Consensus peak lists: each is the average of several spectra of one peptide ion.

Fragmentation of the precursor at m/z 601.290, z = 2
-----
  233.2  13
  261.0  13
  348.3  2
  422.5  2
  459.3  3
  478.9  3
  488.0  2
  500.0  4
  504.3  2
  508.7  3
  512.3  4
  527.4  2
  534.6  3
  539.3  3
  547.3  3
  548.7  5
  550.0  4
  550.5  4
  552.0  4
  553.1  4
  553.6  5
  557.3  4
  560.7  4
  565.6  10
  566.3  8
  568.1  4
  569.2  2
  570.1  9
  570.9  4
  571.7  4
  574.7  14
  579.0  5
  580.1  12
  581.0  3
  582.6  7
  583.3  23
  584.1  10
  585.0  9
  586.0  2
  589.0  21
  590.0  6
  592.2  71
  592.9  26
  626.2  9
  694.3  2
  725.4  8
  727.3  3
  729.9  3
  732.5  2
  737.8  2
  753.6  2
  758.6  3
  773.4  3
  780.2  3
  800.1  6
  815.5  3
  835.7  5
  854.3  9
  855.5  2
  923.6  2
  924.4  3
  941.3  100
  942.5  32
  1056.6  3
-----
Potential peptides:
1. FISEVNSYDK, probability 99%
PTMs: none | Molecular formula: C54H80N12O19 | Calculated mass: 1200.5663 Da | From protein: Mitochondrial 15S rRNA processing factor ppr3 (ppr3, O42955) | Residues: 98-107
Identified fragments: 233.2 = a2, 261.0 = b2, 512.3 = y4, 592.2 = precursor-H2O^2+, 626.2 = y5, 725.4 = y6, 854.3 = y7, 924.4 = y8-NH3, 941.3 = y8

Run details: Species of origin: Schizosaccharomyces pombe. The spectra were recorded with CID fragmentation. Expect fragment mass errors of up to 0.5 m/z.